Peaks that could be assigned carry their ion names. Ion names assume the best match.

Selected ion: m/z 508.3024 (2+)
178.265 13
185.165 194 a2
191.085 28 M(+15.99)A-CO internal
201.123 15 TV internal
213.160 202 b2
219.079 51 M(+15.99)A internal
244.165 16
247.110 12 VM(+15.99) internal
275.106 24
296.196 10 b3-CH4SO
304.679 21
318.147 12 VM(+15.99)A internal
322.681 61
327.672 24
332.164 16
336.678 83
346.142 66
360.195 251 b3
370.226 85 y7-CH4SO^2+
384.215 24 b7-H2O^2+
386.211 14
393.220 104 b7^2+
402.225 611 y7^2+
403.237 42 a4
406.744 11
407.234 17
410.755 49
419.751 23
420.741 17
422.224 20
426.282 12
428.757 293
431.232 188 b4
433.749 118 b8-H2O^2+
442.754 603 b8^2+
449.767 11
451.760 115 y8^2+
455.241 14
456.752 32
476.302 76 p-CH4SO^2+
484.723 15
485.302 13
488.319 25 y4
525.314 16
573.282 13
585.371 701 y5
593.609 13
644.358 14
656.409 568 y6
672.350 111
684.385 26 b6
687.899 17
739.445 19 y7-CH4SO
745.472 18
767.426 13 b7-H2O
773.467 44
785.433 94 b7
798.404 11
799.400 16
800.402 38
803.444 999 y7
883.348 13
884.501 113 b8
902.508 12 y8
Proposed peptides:
  LVM(+15.99)APRTVL 99%
Monoisotopic mass: 1014.5896 Da
Precursor error: +0.6 ppm
Intensity explained: 82%
Protein match: HLA class I histocompatibility antigen, B alpha chain (HLA-B, P01889)
Location: 2-10
Observed mass: 1014.590 Da

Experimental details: This one is from Homo sapiens. HLA class I and II immunoaffinity purification (W6/32, Tü39, L243); peptides analysed in technical replicates on nanoElute-timsTOF Pro in PASEF mode with CID, or on Ultimate 3000-Orbitrap Fusion Lumos with CID/HCD, 90 min gradient. Experimental condition: extract: HLA ligand immunoaffinity purification; method: Orbitrap Fusion Lumos DDA. The peptides under study were measured in the absence of a protease digestion step. The fragmentation method was CID.